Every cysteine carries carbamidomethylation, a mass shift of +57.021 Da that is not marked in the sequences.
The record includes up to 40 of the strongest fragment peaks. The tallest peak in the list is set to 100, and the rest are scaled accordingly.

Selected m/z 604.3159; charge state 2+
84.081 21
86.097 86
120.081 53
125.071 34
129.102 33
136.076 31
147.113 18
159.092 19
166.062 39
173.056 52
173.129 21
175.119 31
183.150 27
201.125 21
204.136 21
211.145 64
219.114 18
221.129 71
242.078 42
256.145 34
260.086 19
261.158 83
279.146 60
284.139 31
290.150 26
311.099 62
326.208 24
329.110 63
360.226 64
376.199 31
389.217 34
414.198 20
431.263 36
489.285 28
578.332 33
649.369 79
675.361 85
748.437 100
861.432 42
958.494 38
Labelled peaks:
y1	147.113
y2	204.136
y3	261.158
y4	360.226
y5	431.263
y6	578.332
y7	649.369
y8	748.437
b2	173.056
b3	260.086
y1-H2O	129.102
b3-H2O	242.078
b4-H2O	329.110
internal SI-CO	173.129
internal SI	201.125
internal AF	219.114
internal AFA	290.150
internal VAFA	389.217
imm K-NH3	84.081
imm L/I	86.097
imm F	120.081
Best hit: N(+0.98)GSSIVAFAVGGK 0.98
Elemental formula: C53H86N14O18
Explained intensity: 55%
Cleavages seen: 10 of 12
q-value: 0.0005
Source protein: aspartyl aminopeptidase (SMACR_08078, A0A8S8ZSI8)
Precursor neutral mass: 1206.617 Da

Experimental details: Organism(s): Sordaria macrospora. Recorded for this sample: genotype: wild type; medium: SWG medium. Digest: trypsin. Fragment spectra were generated by HCD and measured on Q Exactive HF.